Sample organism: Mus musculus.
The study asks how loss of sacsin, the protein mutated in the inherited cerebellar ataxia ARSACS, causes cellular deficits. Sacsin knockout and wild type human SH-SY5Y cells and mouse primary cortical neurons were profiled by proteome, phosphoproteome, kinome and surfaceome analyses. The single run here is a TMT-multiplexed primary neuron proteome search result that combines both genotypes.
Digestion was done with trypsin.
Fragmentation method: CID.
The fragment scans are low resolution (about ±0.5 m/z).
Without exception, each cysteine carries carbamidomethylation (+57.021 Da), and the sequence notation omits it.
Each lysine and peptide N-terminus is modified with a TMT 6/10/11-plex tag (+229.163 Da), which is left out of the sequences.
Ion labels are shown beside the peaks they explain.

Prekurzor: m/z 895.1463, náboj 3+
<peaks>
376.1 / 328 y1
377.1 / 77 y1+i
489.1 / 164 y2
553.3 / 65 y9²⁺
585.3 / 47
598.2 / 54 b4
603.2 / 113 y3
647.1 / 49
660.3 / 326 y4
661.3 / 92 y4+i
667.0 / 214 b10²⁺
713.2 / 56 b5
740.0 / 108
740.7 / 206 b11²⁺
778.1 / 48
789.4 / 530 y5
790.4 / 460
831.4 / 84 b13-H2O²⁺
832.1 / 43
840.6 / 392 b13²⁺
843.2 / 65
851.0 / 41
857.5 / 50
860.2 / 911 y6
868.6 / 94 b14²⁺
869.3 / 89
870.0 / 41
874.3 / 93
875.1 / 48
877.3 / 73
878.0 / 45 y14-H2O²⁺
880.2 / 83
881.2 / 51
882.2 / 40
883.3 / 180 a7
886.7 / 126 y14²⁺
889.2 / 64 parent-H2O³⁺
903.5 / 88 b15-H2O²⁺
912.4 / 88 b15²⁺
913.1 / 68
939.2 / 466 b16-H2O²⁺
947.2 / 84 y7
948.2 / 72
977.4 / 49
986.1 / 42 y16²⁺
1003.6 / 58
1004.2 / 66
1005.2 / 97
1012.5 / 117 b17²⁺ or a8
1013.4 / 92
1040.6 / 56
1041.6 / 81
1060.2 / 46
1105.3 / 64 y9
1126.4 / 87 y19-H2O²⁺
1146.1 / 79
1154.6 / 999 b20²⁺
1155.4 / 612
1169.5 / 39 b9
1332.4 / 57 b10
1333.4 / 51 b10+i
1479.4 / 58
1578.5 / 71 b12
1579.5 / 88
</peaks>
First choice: AIAIDPTEEYFVTGSAEGNIK
Match probability: 99%
Molecular formula: C115[13C]8H193N25[15N]2O39
Theoretical neutral mass: 2682.4158 Da
Mass error: +0.5 ppm
Matched intensity: 68%
Protein: DmX-like protein 1 (Dmxl1, Q6PNC0)
Location: 2919-2939
Organism: Mus musculus
Neutral mass: 2682.417 Da
Residues the ladder does not order: A1-I4, P6-T7